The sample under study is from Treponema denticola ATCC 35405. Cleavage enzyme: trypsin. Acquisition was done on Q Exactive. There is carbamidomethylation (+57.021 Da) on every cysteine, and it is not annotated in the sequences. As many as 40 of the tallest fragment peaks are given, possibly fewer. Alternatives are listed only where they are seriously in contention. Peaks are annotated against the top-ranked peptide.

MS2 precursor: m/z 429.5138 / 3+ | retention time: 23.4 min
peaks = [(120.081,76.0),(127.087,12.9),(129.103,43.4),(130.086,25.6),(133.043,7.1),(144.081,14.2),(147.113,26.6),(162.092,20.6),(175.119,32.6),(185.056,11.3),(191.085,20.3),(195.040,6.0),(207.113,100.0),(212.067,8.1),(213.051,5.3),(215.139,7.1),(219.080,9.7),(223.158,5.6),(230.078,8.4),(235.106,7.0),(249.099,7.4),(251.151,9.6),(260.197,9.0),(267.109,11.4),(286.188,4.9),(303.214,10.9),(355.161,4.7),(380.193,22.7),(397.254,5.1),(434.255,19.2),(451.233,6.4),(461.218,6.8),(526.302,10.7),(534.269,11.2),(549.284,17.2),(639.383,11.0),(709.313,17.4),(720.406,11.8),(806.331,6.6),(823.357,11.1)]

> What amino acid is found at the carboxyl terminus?
R, that is, arginine.

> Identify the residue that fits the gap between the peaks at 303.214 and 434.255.
Observed difference: 131.041. Matching residue: methionine (M). Residue mass: 131.040.

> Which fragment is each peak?
| m/z | ion |
|---|---|
| 120.081 | imm. F |
| 133.043 | imm. C(cam) |
| 175.119 | y1 |
| 207.113 | a2 |
| 230.078 | internal DN |
| 235.106 | b2 |
| 286.188 | y2-NH3 |
| 303.214 | y2 |
| 355.161 | y5^2 |
| 434.255 | y3 |
| 549.284 | y4 |
| 709.313 | y5 |
| 806.331 | y6-NH3 |
| 823.357 | y6 |

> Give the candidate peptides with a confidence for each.
1. SFDNNCDMKR	very strong

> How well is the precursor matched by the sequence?
Theoretical m/z 429.5133; mass error +1.3 ppm.